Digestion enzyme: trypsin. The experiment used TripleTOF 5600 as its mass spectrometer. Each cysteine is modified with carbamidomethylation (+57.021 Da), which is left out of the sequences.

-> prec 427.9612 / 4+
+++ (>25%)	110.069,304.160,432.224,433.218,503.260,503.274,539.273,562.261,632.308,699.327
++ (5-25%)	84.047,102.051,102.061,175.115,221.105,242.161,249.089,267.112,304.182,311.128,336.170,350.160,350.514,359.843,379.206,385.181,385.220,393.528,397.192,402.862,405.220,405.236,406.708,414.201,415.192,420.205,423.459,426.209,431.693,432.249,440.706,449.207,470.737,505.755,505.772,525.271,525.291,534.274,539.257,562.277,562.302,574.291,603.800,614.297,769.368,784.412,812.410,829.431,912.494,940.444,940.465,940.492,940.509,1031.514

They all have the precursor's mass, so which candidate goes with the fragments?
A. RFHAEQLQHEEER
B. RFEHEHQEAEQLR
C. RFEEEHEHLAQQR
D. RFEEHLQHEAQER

D - RFEEHLQHEAQER. Matched b and y ion counts: 9 for A, 6 for B, 5 for C and 22 for D.

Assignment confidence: confident, 99%
Marked peaks: {"y4": 503.260, "y3": 432.224, "y5": 632.308, "imm H": 110.069, "b3": 433.218, "b4": 562.261, "b5": 699.327, "y2": 304.160, "prec-H2O++++": 423.459, "b9+++": 402.862, "b6": 812.410, "b7++": 470.737, "y3-NH3": 415.192, "y8++": 505.755, "y6": 769.368, "b7": 940.465, "y10+++": 426.209, "b2": 304.182, "y5-H2O": 614.297, "a3": 405.220, "y7-NH3++": 440.706, "b8++": 539.257, "y9++": 574.291, "b5++": 350.160, "a6": 784.412, "b8+++": 359.843, "y6++": 385.181, "b6++": 406.708, "internal EH": 267.112, "y7++": 449.207, "y3-H2O": 414.201}